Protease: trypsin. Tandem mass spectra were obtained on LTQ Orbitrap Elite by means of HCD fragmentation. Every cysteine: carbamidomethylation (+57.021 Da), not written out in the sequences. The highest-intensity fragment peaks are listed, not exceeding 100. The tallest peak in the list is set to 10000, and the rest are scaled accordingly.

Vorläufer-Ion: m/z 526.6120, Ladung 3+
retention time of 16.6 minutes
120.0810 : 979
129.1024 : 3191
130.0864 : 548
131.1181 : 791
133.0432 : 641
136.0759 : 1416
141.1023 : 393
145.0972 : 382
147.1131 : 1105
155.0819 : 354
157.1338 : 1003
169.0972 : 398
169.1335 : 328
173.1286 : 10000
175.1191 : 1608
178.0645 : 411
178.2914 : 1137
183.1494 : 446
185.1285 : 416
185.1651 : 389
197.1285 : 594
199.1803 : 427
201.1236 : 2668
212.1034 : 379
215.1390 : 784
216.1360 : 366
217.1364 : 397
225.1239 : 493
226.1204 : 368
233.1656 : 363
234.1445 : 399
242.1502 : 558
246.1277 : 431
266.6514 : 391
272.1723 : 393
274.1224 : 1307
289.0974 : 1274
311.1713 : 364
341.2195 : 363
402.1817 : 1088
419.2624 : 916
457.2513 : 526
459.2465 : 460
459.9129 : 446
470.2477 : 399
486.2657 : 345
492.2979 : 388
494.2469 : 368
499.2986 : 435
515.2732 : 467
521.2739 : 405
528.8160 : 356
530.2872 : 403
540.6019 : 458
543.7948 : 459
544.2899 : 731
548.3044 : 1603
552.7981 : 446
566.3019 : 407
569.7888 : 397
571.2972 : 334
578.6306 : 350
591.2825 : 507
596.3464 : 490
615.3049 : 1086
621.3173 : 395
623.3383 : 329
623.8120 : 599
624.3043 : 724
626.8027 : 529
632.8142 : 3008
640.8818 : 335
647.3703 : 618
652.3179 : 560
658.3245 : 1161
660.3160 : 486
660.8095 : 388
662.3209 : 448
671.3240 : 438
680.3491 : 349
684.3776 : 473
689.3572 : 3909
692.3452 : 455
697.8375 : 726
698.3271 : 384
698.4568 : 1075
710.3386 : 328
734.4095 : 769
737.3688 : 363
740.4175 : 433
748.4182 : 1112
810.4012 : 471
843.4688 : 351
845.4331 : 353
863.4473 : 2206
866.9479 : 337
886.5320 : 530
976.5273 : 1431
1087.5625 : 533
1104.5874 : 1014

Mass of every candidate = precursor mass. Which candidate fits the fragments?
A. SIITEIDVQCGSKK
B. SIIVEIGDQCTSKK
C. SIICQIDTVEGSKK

Answer: C, SIICQIDTVEGSKK. Matched b and y ions stand at 6 for A, 4 for B and 12 for C.

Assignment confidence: very high
Annotation: 129.1024 y1-18, 130.0864 y1-17, 133.0432 C(cam) immonium, 147.1131 y1, 173.1286 a2, 201.1236 b2, 216.1360 int SK, 242.1502 int QI, 246.1277 int IC-28, 274.1224 int IC, 289.0974 int CQ, 402.1817 int ICQ, 419.2624 y4, 543.7948 y10-18^2+, 544.2899 y10-17^2+, 548.3044 y5, 552.7981 y10^2+, 623.8120 y11-18^2+, 624.3043 y11-17^2+, 632.8142 y11^2+, 647.3703 y6, 680.3491 y12-18^2+, 689.3572 y12^2+, 748.4182 y7, 845.4331 y8-18, 863.4473 y8, 976.5273 y9, 1087.5625 y10-17, 1104.5874 y10